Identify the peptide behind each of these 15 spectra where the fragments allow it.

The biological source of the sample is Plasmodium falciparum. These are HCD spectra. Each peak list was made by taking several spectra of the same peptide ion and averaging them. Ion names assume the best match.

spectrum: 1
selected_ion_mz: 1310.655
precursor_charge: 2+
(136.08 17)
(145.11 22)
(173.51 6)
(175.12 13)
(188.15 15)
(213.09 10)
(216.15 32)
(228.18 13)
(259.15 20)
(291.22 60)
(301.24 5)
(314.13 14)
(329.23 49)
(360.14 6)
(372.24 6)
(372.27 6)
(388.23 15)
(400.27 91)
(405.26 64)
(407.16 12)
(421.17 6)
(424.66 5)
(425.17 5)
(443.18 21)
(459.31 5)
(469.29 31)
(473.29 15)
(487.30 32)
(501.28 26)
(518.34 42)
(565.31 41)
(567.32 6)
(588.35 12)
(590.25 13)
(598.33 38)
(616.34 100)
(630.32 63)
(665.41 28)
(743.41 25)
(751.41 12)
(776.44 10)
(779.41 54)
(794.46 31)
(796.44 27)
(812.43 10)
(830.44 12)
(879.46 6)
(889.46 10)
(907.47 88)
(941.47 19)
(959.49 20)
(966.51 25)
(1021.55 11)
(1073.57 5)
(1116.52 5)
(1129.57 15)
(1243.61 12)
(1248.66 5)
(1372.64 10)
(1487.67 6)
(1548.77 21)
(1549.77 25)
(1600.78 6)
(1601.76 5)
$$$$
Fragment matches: y1 +K(+144.10) (291.22) | y2 +N (405.26) | y3 +I (518.34) | y4 +F (665.41) | y5 +E (794.46) | y7 +GD (966.51) | y8 +Y (1129.57) | y9 +N (1243.61) | y10 +E (1372.64) | y11 +D (1487.67) | y12 +L (1600.78) | b1 +(+144.10)-A (216.15) | b2 +L (329.23) | b3 +A (400.27) | b4 +S (487.30) | b5 +E (616.34) | b6 +Y (779.41) | b7 +Q (907.47) | b10 +ILD (1248.66) | y2-NH3 (388.23) | y5-H2O (776.44) | b4-H2O (469.29) | b5-H2O (598.33) | b7-H2O (889.46) | a1 (188.15) | a2 (301.24) | a3 (372.27) | a4 (459.31) | a5 (588.35) | a6 (751.41) | a7 (879.46) | ENY internal (407.16) | EYQ internal (421.17) | imm(Y) (136.08) | whole tag (145.11) | y12 isotope (1601.76)
Potential peptides:
1) (+144.10)-ALASEYQILDENYGDEFINK(+144.10) - 0.99

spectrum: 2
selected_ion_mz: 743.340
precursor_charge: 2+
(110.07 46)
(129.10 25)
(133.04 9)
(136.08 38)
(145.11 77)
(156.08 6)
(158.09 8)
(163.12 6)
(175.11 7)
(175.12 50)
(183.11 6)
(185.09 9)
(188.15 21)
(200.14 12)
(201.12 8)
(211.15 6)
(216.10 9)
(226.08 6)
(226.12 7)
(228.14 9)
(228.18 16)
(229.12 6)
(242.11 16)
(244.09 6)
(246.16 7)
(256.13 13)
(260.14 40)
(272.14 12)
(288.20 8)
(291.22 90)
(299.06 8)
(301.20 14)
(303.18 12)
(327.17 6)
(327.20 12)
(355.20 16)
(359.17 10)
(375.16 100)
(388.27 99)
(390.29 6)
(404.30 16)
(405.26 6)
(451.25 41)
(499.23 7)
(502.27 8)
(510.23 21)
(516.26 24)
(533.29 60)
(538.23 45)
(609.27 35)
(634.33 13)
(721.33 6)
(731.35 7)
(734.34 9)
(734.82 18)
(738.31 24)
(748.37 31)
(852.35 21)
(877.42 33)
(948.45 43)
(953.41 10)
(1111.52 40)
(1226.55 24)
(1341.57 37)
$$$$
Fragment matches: y1 +R (175.12) | y4 +PFN (533.29) | y5 +T (634.33) | y6 +N (748.37) | y7 +E (877.42) | y8 +A (948.45) | y9 +Y (1111.52) | y10 +D (1226.55) | b1 +(+144.10)-D (260.14) | b2 +D (375.16) | b3 +Y (538.23) | b4 +A (609.27) | b5 +E (738.31) | b6 +N (852.35) | b7 +T (953.41) | y1-NH3 (158.09) | y2-NH3 (272.14) | y4-NH3 (516.26) | y6-NH3 (731.35) | a3 (510.23) | precursor-H2O(2+) (734.34) | precursor-NH3(2+) (734.82) | NT internal (216.10) | EN-H2O internal (226.08) | EN internal (244.09) | PFN internal (359.17) | imm(Y) (136.08) | whole tag (145.11)
Potential peptides:
1) (+144.10)-DDYAENTPFNR - 0.99

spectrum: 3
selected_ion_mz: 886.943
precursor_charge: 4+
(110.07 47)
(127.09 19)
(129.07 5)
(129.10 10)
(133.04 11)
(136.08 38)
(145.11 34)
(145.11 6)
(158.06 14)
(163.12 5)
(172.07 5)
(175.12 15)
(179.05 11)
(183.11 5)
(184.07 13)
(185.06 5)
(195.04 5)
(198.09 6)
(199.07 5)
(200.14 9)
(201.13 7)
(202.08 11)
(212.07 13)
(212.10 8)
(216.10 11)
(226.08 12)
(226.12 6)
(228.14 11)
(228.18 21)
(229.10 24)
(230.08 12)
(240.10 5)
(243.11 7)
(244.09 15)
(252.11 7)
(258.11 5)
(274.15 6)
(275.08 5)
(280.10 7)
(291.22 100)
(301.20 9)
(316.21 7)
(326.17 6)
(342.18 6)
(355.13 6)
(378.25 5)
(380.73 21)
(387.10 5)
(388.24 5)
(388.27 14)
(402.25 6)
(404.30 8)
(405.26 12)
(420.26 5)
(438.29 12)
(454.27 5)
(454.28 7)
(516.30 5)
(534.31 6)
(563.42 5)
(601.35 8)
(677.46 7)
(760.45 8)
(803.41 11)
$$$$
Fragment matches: y1 +K(+144.10) (291.22) | y2 +K(+144.10) (563.42) | y3 +N (677.46) | b4 (760.45) | b4(2+) (380.73) | b5(2+) +F (454.27) | y4-NH3(2+) (388.24) | NNI internal (342.18) | imm(C(cam)) (133.04) | whole tag (145.11)
Potential peptides:
1) (+144.10)-DK(+144.10)LDFVC(+57.02)NSNTPTC(+57.02)NNINDLEDNK(+144.10)K(+144.10) - 0.60
2) other - 0.40

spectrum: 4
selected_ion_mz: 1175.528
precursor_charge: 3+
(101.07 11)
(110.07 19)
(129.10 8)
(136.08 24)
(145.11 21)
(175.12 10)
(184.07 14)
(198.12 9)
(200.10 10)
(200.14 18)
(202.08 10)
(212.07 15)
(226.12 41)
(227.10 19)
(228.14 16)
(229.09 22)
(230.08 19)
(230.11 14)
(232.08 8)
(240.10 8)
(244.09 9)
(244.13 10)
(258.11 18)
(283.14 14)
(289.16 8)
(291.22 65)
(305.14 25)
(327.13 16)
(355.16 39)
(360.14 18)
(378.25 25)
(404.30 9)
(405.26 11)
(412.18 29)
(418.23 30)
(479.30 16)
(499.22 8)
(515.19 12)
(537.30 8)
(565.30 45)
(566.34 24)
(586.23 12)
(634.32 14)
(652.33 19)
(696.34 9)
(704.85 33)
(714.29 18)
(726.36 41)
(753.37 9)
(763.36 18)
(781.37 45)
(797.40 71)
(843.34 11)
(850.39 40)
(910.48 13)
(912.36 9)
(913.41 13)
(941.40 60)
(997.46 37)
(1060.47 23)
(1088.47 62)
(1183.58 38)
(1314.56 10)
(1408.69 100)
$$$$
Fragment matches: y1 +K(+144.10) (291.22) | y2 +S (378.25) | y3 +T (479.30) | y5 +C(+57.02)S (726.36) | y6 +A (797.40) | y7 +I (910.48) | y10 +GES (1183.58) | y12 +PQ (1408.69) | y12(2+) (704.85) | b1 +(+144.10)-C(+57.02) (305.14) | b2 +I (418.23) | b3 +F (565.30) | b4 +S (652.33) | b5 +E (781.37) | b6 +C(+57.02) (941.40) | b7 +F (1088.47) | b9 +PE (1314.56) | y12-NH3(2+) (696.34) | b4-H2O (634.32) | b5-H2O (763.36) | a3 (537.30) | a5 (753.37) | a6 (913.41) | a7 (1060.47) | PQ-CO internal (198.12) | AQ internal (200.10) | PQ internal (226.12) | PE internal (227.10) | EQ-CO internal (230.11) | C(+57.02)A internal (232.08) | EQ-H2O internal (240.10) | EQ internal (258.11) | PQG internal (283.14) | PEQ internal (355.16) | QC(+57.02)A internal (360.14) | PQGE internal (412.18) | PQGES internal (499.22) | PEQC(+57.02) internal (515.19) | PEQC(+57.02)A internal (586.23) | PEQC(+57.02)AQ internal (714.29) | imm(Q) (101.07) | whole tag (145.11)
Potential peptides:
1) (+144.10)-C(+57.02)IFSEC(+57.02)FPEQC(+57.02)AQESVPQGESIAC(+57.02)STSK(+144.10) - 0.99

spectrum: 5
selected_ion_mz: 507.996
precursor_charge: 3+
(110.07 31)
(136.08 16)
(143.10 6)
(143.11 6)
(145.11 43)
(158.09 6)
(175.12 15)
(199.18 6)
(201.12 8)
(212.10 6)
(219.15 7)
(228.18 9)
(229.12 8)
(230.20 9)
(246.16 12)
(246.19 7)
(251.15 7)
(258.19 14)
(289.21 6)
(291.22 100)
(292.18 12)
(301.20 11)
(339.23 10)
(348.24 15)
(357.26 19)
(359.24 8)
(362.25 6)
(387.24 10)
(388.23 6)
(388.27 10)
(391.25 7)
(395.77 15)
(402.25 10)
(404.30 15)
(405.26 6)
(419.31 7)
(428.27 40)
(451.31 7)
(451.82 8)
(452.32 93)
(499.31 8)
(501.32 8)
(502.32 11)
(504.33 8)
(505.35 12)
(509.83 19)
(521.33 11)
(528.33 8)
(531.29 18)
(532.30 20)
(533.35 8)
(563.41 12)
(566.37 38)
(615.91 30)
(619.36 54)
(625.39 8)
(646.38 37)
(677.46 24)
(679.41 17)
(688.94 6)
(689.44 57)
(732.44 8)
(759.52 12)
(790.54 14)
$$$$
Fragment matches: y1 +K(+144.10) (291.22) | y2 +K(+144.10) (563.41) | y3 +N (677.46) | y3(2+) (339.23) | y4 +L (790.54) | y4(2+) (395.77) | y5(2+) +L (452.32) | y6(2+) +D (509.83) | y7(2+) +L (566.37) | y8(2+) +V (615.91) | b1 +(+144.10)-F (292.18) | b2 +V (391.25) | b3 +L (504.33) | b4 +D (619.36) | b5 +L (732.44) | y6-NH3(2+) (501.32) | precursor-NH3(3+) (502.32) | LD-CO internal (201.12) | LD internal (229.12) | whole tag (145.11)
Potential peptides:
1) (+144.10)-FVLDLLNK(+144.10)K(+144.10) - 0.99

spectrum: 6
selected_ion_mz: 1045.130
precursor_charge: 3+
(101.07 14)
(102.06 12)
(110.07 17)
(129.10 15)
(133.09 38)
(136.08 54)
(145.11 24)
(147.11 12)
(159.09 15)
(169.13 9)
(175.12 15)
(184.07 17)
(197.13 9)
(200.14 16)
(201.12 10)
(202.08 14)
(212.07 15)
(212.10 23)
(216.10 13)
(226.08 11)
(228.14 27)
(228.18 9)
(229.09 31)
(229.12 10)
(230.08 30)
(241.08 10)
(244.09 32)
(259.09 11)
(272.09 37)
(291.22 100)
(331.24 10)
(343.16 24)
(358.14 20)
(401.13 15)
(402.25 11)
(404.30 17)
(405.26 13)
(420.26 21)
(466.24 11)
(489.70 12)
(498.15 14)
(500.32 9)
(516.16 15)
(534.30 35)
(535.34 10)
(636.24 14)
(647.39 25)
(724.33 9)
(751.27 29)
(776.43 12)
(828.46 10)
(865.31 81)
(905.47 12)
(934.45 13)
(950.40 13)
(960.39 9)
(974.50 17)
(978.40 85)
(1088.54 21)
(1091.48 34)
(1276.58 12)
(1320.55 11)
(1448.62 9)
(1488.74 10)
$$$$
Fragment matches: y1 +K(+144.10) (291.22) | y2 +E (420.26) | y3 +N (534.30) | y4 +L (647.39) | y5 +E (776.43) | y6 +E (905.47) | b4 (636.24) | b5 +D (751.27) | b6 +N (865.31) | b7 +I (978.40) | b8 +L (1091.48) | b10 +ND (1320.55) | b11 +Q (1448.62) | y2-H2O (402.25) | y7-H3PO4 (974.50) | y8-H3PO4 (1088.54) | y12-H3PO4 (1488.74) | b7-H2O (960.39) | a7 (950.40) | NI-CO internal (200.14) | DL-CO internal (201.12) | DN-CO internal (202.08) | DQ-CO internal (216.10) | NI internal (228.14) | DL internal (229.12) | DN internal (230.08) | EE-H2O internal (241.08) | DQ internal (244.09) | EE internal (259.09) | DNI internal (343.16) | NDQ internal (358.14) | imm(Q) (101.07) | imm(E) (102.06) | whole tag (145.11)
Potential peptides:
1) (+144.10)-ESC(+57.02)DDNILNDQVATDLNS(+79.97)EELNEK(+144.10) - 0.99

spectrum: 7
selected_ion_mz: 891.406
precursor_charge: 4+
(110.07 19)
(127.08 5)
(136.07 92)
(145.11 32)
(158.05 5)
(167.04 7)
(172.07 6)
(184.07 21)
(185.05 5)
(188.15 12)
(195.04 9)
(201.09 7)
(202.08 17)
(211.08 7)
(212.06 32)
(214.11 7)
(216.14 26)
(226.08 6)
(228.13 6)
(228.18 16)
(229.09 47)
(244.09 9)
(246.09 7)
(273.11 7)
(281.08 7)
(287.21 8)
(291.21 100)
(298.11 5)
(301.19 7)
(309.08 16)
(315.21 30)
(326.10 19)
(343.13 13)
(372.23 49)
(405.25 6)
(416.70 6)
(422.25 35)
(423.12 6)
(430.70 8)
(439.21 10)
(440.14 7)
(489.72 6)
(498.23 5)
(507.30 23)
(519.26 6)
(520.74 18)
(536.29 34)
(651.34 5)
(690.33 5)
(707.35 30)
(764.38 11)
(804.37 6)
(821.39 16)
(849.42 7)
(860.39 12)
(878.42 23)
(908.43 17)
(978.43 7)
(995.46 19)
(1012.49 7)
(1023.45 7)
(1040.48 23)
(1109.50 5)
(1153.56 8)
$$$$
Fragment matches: y1 +K(+144.10) (291.21) | y2 +M (422.25) | y3 +N (536.29) | y5 +GN (707.35) | y6 +N (821.39) | y7 +S (908.43) | y8 +S (995.46) | y8(2+) (498.23) | y9 +N (1109.50) | b1 +(+144.10)-A (216.14) | b2 +V (315.21) | b3 +G (372.23) | b8 (1040.48) | b9 +L (1153.56) | y3-NH3 (519.26) | y5-NH3 (690.33) | y6-NH3 (804.37) | y8-NH3 (978.43) | y8-NH3(2+) (489.72) | b7-NH3 (860.39) | b8-NH3 (1023.45) | a1 (188.15) | a2 (287.21) | a8 (1012.49) | NG internal (172.07) | NS-H2O internal (184.07) | NN-CO internal (201.09) | NS internal (202.08) | VN internal (214.11) | LN internal (228.13) | NN internal (229.09) | NM internal (246.09) | NSA internal (273.11) | NNN internal (343.13) | imm(Y) (136.07) | whole tag (145.11)
Potential peptides:
1) (+144.10)-AVGYNNNYLNNNNNMNSAVNNNSSNGNNMK(+144.10) - 0.90

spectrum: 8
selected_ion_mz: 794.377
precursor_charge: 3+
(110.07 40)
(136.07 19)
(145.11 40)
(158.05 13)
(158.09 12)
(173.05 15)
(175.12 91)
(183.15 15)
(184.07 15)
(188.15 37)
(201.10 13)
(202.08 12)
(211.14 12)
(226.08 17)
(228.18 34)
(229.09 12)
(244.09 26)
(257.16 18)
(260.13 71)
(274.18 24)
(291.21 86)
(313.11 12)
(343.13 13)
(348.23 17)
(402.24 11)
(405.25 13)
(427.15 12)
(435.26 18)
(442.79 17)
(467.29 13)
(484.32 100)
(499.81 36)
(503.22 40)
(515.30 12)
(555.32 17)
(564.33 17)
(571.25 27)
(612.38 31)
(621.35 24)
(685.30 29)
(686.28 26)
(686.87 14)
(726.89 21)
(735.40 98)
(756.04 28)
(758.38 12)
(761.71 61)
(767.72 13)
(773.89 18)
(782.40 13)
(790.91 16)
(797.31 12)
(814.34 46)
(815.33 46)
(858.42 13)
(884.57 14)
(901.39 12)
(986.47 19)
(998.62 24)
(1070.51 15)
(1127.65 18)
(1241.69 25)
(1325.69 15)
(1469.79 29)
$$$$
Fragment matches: y1 +R (175.12) | y2 +V (274.18) | y4 +PI (484.32) | y5 +Q (612.38) | y6 +K(+144.10) (884.57) | y6(2+) (442.79) | y7 +N (998.62) | y7(2+) (499.81) | y8 +E (1127.65) | y8(2+) (564.33) | y9 +N (1241.69) | y9(2+) (621.35) | y10(2+) +M (686.87) | y11 +P (1469.79) | y11(2+) (735.40) | b1 +(+144.10)-D (260.13) | y1-NH3 (158.09) | y2-NH3 (257.16) | y4-NH3 (467.29) | y8-H2O(2+) (555.32) | y11-NH3(2+) (726.89) | y12-H2O(2+) (790.91) | b4-H3PO4 (571.25) | b5-H3PO4 (685.30) | b6-H3PO4 (814.34) | precursor-H3PO4(3+) (761.71) | PI-CO internal (183.15) | PI internal (211.14) | NE-H2O internal (226.08) | NE internal (244.09) | PMN internal (343.13) | NK(+144.10)Q internal (515.30) | PMNENK(+144.10) internal (858.42) | whole tag (145.11) | b6-H3PO4 isotope (815.33)
Potential peptides:
1) (+144.10)-DQNS(+79.97)NEPMNENK(+144.10)QPIVR - 0.99

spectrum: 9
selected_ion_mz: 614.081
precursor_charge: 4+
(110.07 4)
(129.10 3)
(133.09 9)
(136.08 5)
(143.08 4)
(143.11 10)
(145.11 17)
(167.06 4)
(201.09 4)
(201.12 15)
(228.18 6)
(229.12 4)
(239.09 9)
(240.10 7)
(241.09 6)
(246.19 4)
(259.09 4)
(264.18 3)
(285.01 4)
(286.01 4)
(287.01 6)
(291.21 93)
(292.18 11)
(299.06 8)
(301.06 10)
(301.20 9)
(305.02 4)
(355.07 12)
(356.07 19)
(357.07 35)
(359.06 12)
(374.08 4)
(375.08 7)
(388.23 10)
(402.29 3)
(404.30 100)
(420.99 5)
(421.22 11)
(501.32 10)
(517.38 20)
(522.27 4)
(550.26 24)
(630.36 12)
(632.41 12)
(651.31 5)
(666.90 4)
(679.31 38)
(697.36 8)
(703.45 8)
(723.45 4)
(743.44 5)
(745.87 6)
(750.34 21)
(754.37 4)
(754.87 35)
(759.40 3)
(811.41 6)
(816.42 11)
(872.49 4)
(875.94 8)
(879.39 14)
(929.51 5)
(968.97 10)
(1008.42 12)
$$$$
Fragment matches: y1 +K(+144.10) (291.21) | y2 +L (404.30) | y3 +I (517.38) | y4 +D (632.41) | y5 +A (703.45) | y9(2+) (666.90) | y10(2+) +I (723.45) | b1 +(+144.10)-F (292.18) | b2 +E (421.22) | b3 +E (550.26) | b4 +E (679.31) | b5 +A (750.34) | b6 +E (879.39) | b7 +E (1008.42) | b9(2+) +IK(+144.10) (697.36) | b10(2+) +D (754.87) | b11(2+) +L (811.41) | b12(2+) +E (875.94) | b14(2+) +AD (968.97) | b10-H2O(2+) (745.87) | a1 (264.18) | a3 (522.27) | a4 (651.31) | EA internal (201.09) | DL-CO internal (201.12) | DL internal (229.12) | EE internal (259.09) | K(+144.10)D internal (388.23) | IK(+144.10)D internal (501.32) | EIK(+144.10)D internal (630.36) | whole tag (145.11)
Potential peptides:
1) (+144.10)-FEEEAEEIK(+144.10)DLEADILK(+144.10) - 0.99

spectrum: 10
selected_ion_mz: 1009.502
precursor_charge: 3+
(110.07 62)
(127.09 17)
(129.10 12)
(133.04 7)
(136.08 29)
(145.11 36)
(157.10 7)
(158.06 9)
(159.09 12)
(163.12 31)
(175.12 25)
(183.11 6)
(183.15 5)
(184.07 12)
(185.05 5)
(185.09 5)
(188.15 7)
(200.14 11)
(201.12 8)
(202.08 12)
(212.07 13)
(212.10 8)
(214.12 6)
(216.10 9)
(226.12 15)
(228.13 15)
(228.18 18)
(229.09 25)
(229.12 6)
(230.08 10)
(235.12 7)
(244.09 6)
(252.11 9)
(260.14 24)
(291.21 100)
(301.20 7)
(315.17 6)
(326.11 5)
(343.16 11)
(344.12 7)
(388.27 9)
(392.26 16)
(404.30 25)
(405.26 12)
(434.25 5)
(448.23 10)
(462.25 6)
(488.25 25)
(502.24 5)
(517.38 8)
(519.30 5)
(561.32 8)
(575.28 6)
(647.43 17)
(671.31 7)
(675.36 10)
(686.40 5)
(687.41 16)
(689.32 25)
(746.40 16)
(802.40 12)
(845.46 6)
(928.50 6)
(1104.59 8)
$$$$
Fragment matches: y1 +R (175.12) | y4 +SIK(+144.10) (647.43) | y8 (1104.59) | b1 +(+144.10)-D (260.14) | b3 +ID (488.25) | b4 +S (575.28) | b5 +N (689.32) | b6 +I (802.40) | b5-H2O (671.31) | SNI internal (315.17) | LND internal (343.16) | NND internal (344.12) | imm(H) (110.07) | imm(W) (159.09) | whole tag (145.11)
Potential peptides:
1) (+144.10)-DIDSNILNDLWNNNHNNNDSIK(+144.10)R - 0.90

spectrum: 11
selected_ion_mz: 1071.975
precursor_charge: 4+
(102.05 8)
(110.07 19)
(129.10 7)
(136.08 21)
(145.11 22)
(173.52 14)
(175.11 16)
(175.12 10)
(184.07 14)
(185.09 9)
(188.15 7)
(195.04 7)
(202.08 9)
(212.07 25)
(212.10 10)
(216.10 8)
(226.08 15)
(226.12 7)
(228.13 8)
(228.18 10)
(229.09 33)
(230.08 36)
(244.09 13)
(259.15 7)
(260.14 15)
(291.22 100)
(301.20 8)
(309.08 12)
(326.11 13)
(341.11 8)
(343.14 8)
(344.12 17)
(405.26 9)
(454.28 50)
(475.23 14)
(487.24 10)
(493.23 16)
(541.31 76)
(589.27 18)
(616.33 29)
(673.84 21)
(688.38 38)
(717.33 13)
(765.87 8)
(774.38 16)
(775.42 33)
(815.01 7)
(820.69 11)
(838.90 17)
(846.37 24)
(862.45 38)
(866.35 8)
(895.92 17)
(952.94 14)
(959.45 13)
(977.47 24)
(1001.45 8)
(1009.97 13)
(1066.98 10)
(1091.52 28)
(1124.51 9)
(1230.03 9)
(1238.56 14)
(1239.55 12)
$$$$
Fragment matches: y1 +K(+144.10) (291.22) | y2 +Y (454.28) | y3 +S (541.31) | y4 +F (688.38) | y5 +S (775.42) | y6 +S (862.45) | y7 +D (977.47) | y8 +N (1091.52) | b1 +(+144.10)-D (260.14) | b3 +TN (475.23) | b4 +N (589.27) | b5 +Q (717.33) | b6 +E (846.37) | b7 +L (959.45) | b8(2+) +K(+144.10) (616.33) | b9(2+) +D (673.84) | b11(2+) +SN (774.38) | b12(2+) +E (838.90) | b13(2+) +N (895.92) | b14(2+) +N (952.94) | b15(2+) +N (1009.97) | b16(2+) +N (1066.98) | b11-NH3(2+) (765.87) | b15-NH3(2+) (1001.45) | b19-NH3(2+) (1230.03) | SN-H2O internal (184.07) | SN internal (202.08) | TN internal (216.10) | NE-H2O internal (226.08) | NN internal (229.09) | ND internal (230.08) | NE internal (244.09) | NNN internal (343.14) | NND internal (344.12) | imm(E) (102.05) | imm(Y) (136.08) | whole tag (145.11)
Potential peptides:
1) (+144.10)-DTNNQELK(+144.10)DSNENNNNNNDVENDNFNDSSFSYK(+144.10) - 0.99

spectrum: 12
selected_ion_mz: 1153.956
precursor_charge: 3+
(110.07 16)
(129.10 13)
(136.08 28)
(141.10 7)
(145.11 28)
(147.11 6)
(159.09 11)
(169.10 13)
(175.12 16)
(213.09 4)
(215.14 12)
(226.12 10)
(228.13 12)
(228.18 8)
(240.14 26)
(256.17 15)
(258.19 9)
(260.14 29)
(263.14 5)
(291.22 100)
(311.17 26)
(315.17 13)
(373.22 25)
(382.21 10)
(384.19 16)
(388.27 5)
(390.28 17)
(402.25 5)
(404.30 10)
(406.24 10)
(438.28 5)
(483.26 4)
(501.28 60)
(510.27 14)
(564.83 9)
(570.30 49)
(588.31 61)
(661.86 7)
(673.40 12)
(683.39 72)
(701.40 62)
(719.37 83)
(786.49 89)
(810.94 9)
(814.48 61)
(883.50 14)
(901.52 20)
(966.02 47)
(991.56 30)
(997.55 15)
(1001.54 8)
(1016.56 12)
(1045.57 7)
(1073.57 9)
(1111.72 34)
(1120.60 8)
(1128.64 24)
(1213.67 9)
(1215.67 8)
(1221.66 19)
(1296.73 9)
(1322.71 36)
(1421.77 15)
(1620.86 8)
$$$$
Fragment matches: y1 +K(+144.10) (291.22) | y2 +D (406.24) | y5 +PSE (719.37) | y6 +K(+144.10) (991.56) | y7 +E (1120.60) | y8 +T (1221.66) | y9 +T (1322.71) | y9(2+) (661.86) | y10 +V (1421.77) | y12 +AQ (1620.86) | y12(2+) (810.94) | y16(2+) (966.02) | y17(2+) +A (1001.54) | y19(2+) +GS (1073.57) | b1 +(+144.10)-D (260.14) | b2 +I (373.22) | b3 +Q (501.28) | b4 +S (588.31) | b5 +L (701.40) | b6 +L (814.48) | b7 +S (901.52) | b9 +NL (1128.64) | b10 +S (1215.67) | b4-H2O (570.30) | b5-H2O (683.39) | b7-H2O (883.50) | b8-H2O (997.55) | b11-H2O (1296.73) | a5 (673.40) | a6 (786.49) | AP-CO internal (141.10) | AP internal (169.10) | NL internal (228.13) | APA internal (240.14) | APAA internal (311.17) | LSN internal (315.17) | PAAAA internal (382.21) | EK(+144.10) internal (402.25) | PAAAAQ internal (510.27) | whole tag (145.11)
Potential peptides:
1) (+144.10)-DIQSLLSNLSVGSAPAAAAQVTTEK(+144.10)PSEDK(+144.10) - 0.99

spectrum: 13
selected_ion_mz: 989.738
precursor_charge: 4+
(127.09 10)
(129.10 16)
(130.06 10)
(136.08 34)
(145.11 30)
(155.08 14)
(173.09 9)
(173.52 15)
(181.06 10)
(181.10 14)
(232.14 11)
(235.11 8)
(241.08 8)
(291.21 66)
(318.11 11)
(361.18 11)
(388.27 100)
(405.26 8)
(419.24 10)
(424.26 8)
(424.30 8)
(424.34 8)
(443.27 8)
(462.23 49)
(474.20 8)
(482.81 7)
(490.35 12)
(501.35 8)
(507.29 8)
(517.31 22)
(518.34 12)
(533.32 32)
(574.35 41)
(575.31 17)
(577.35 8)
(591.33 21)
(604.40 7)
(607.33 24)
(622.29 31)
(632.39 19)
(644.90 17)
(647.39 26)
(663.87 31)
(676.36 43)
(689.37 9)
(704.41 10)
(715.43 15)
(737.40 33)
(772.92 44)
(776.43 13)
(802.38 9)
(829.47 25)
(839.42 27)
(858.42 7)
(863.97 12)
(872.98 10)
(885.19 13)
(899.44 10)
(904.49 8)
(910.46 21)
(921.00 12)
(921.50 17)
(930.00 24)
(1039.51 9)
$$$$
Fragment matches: y2 +GR (232.14) | y3 +E (361.18) | y3(2+) (181.10) | y4 +T (462.23) | y5 +L (575.31) | y6 +T (676.36) | y7 +Y (839.42) | y8 +A (910.46) | y9 +E (1039.51) | b10(2+) (607.33) | b11(2+) +I (663.87) | b12(2+) +F (737.40) | b13(2+) +A (772.92) | b14(2+) +L (829.47) | b15(2+) +S (872.98) | b16(2+) +N (930.00) | b15-H2O(2+) (863.97) | b16-H2O(2+) (921.00) | b16-NH3(2+) (921.50) | imm(Y) (136.08) | whole tag (145.11)
Potential peptides:
1) (+144.10)-AMASINERPVIFALSNPTAQAEC(+57.02)TAEEAYTLTEGR - 0.90

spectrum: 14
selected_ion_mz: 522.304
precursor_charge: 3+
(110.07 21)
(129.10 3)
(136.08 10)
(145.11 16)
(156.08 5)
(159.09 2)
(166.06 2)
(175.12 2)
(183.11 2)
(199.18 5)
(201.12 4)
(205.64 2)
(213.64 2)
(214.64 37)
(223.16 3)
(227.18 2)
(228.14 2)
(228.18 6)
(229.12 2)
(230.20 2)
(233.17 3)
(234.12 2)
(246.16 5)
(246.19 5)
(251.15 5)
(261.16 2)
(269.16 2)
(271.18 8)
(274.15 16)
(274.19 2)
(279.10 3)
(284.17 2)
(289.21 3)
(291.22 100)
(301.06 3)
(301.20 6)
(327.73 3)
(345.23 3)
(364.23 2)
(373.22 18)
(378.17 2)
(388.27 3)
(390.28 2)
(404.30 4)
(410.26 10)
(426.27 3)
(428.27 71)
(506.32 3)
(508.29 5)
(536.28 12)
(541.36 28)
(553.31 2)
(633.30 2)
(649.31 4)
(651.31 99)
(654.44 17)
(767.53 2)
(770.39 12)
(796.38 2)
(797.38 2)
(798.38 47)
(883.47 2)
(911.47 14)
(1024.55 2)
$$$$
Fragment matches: y1 +K(+144.10) (291.22) | y2 +H (428.27) | y2(2+) (214.64) | y3 +L (541.36) | y3(2+) (271.18) | y4 +L (654.44) | y4(2+) (327.73) | y5 +I (767.53) | b1 +(+144.10)-E (274.15) | b2 +V (373.22) | b3 +Y (536.28) | b4 +D (651.31) | b5 +F (798.38) | b6 +I (911.47) | b7 +L (1024.55) | y1-NH3 (274.19) | y2-H2O (410.26) | b4-H2O (633.30) | a1 (246.16) | a2 (345.23) | a3 (508.29) | a5 (770.39) | a6 (883.47) | IL-CO internal (199.18) | LH-CO internal (223.16) | IL internal (227.18) | FI-CO internal (233.17) | LH internal (251.15) | FI internal (261.16) | YD internal (279.10) | LLH internal (364.23) | VYD internal (378.17) | imm(H) (110.07) | imm(Y) (136.08) | whole tag (145.11)
Potential peptides:
1) (+144.10)-EVYDFILLHK(+144.10) - 0.99

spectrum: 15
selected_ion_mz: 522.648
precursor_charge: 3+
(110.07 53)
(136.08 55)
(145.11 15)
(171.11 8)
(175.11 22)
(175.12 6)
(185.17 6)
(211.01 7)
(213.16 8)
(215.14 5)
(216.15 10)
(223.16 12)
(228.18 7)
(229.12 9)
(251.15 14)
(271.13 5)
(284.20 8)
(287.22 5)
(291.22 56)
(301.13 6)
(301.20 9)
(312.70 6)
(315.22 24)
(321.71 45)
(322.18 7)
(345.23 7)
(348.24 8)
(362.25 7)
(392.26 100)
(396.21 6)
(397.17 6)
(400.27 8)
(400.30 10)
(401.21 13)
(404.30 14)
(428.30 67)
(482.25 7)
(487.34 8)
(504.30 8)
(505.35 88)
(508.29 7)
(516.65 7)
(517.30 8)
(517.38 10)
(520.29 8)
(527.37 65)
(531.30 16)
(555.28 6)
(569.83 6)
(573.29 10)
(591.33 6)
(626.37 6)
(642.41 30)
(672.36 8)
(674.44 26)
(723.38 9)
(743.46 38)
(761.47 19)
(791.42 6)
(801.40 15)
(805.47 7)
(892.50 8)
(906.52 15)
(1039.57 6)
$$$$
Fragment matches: y1 +K(+144.10) (291.22) | y2 +T (392.26) | y3 +L (505.35) | y4 +H (642.41) | y4(2+) (321.71) | y5 +Y (805.47) | y6 +S (892.50) | y7 +F (1039.57) | y7(2+) (520.29) | y8(2+) +V (569.83) | y9(2+) +L (626.37) | b1 +(+144.10)-A (216.15) | b2 +V (315.22) | b3 +L (428.30) | b4 +V (527.37) | b5 +F (674.44) | b6 +S (761.47) | b8(2+) +YH (531.30) | y3-H2O (487.34) | y4-H2O(2+) (312.70) | b6-H2O (743.46) | b7-H2O (906.52) | a2 (287.22) | a3 (400.30) | precursor-H2O(3+) (516.65) | VL-CO internal (185.17) | VL internal (213.16) | LT internal (215.14) | HL-CO internal (223.16) | HL internal (251.15) | YH internal (301.13) | imm(H) (110.07) | imm(Y) (136.08) | whole tag (145.11)
Potential peptides:
1) (+144.10)-AVLVFSYHLTK(+144.10) - 0.99